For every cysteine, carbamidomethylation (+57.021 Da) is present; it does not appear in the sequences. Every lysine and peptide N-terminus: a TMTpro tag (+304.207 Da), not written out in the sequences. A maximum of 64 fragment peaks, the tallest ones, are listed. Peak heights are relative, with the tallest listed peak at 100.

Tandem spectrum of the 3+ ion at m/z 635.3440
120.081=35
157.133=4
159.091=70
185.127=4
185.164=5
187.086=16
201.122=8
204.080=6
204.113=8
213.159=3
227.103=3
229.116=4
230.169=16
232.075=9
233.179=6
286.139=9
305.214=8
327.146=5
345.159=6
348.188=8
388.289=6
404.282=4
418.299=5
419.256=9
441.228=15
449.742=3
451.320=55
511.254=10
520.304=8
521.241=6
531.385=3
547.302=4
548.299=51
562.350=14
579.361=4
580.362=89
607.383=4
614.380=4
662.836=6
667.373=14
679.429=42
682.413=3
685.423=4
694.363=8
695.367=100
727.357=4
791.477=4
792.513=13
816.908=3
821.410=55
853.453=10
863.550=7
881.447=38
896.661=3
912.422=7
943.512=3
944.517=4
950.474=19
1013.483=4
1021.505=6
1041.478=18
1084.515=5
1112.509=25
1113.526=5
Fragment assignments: 451.32 (y1), 580.36 (y2), 679.43 (y3), 792.51 (y4), 863.55 (y5), 419.26 (b1), 548.30 (b2), 695.37 (b3), 881.45 (b4), 1041.48 (b5), 1112.51 (b6), 562.35 (y2-H2O), 520.30 (a2), 667.37 (a3), 853.45 (a4), 1013.48 (a5), 1084.52 (a6), 157.13 (internal AL-CO), 185.13 (internal AL), 185.16 (internal LV-CO), 201.12 (internal VE-CO), 204.08 (internal CA-CO), 213.16 (internal LV), 229.12 (internal VE), 232.08 (internal CA), 345.16 (internal CAL), 120.08 (imm F), 159.09 (imm W), 305.21 (intact tag)
Sequence: NEFWCALVEK (0.99)
PTMs: only the fixed ones; Molecular formula: C75[13C]14H136N16[15N]4O23S; Calculated monoisotopic mass: 1903.0159 Da; Mass error: -3.0 ppm; Source protein: Calpain-5 (CAPN5, O15484); Position in protein: 156-165; Protein's organism: Homo sapiens; Order not fixed by the main ion series: none

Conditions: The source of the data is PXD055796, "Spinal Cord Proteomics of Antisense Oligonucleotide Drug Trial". The specimen is from Homo sapiens. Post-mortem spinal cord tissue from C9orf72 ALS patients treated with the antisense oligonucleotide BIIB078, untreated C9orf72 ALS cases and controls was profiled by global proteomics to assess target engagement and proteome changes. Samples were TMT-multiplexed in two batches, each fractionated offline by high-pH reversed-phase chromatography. Sample details: run type: fraction series; material: spinal cord tissue; extract: high-pH reversed-phase peptide fraction; fraction: 06. Digestion of the proteins employed trypsin. Run on Orbitrap Astral, fragmented with HCD.